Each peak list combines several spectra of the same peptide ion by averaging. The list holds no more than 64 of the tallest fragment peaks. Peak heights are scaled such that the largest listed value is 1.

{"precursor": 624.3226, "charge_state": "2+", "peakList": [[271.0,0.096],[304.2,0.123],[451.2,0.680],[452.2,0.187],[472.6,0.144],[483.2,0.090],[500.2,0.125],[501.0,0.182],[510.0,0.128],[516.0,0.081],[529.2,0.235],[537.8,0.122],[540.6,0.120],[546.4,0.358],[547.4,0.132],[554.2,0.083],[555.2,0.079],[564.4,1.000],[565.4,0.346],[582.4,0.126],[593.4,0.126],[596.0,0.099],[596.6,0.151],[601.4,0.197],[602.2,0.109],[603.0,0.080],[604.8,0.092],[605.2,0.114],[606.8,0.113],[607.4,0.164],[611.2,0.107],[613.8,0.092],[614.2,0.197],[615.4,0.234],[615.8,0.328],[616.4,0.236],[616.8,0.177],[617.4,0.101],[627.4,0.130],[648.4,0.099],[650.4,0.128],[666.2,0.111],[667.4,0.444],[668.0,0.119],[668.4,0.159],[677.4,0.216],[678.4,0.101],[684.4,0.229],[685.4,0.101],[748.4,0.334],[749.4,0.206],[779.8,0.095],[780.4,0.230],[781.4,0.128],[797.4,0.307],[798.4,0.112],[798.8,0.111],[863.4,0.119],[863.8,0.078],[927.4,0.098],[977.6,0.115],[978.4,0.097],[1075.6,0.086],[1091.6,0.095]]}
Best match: GVNNDAIIFER
Estimated confidence: confident, 99%
Calculated mass: 1246.6306 Da
Explained intensity: 52%
Bonds covered: 9 of 10
Order not shown by the fragments: E10-R11
Assigned peaks: 271.0 is b3; 304.2 is y2; 451.2 is y3; 452.2 is y3 isotope; 483.2 is b5-NH3; 500.2 is b5; 546.4 is y9++; 554.2 is b6-NH3; 564.4 is y4; 565.4 is y4 isotope; 596.0 is y10++; 615.8 is precursor-H2O++; 677.4 is y5; 678.4 is y5 isotope; 684.4 is b7; 685.4 is b7 isotope; 748.4 is y6; 749.4 is y6 isotope; 780.4 is b8-NH3; 781.4 is b8-NH3 isotope; 797.4 is b8; 798.4 is b8 isotope; 863.4 is y7; 977.6 is y8; 1091.6 is y9

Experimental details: In terms of species, the sample is from Danio rerio. MS2 fragmentation method: CID. Fragments were measured at unit resolution, so match them within 0.5 m/z.